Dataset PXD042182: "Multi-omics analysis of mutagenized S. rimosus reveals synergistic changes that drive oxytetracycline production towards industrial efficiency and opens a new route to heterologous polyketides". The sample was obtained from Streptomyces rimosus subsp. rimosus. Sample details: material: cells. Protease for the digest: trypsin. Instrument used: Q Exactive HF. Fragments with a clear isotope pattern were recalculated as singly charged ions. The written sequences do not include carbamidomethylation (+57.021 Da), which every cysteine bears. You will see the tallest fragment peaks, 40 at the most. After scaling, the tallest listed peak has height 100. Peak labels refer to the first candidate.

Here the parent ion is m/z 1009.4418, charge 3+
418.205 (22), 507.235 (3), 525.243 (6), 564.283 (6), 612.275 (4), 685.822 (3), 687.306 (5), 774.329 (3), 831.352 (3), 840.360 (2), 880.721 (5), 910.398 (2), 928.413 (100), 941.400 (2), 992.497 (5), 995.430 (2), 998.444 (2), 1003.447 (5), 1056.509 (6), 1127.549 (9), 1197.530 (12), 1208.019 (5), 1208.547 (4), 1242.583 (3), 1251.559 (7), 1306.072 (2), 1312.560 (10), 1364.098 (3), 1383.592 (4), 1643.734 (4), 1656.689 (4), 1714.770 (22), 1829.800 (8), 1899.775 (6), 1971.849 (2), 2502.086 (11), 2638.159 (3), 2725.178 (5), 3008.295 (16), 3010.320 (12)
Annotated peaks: {"418.205": "y4", "507.235": "b5-H2O", "525.243": "b5", "564.283": "y12 2+", "612.275": "b6", "685.822": "y14 2+", "687.306": "y7", "831.352": "y9", "840.360": "b9", "910.398": "y10-H2O", "928.413": "y10", "941.400": "b10", "1003.447": "precursor-H2O 3+", "1056.509": "y11", "1127.549": "y12", "1197.530": "b12", "1208.019": "y25 2+", "1242.583": "y13", "1251.559": "y26 2+", "1312.560": "b13", "1383.592": "b14", "1643.734": "y17", "1656.689": "b17", "1714.770": "y18", "1829.800": "y19", "1899.775": "b19", "2502.086": "y26"}
Likeliest peptide: TAQSHSGGNTQQN[Deamidated]AGTDQDAKPGSGPDGGER
Estimated confidence: 99%
PTMs: deamidation on N13
Molecular formula: C117H184N42O53
Calculated mass: 3025.2994 Da
Share of listed intensity explained: 81%
Backbone bonds with an ion: 15 of 30
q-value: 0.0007
From protein: NAD-dependent malic enzyme (SRIMR7_13035, A0ABY3YYS3)
Location: 5-35
Protein's organism: Streptomyces rimosus
Stretches of unproven order: T1-H5, G7-N9, G15-D17, G23-S24, G25-D27, G28-R31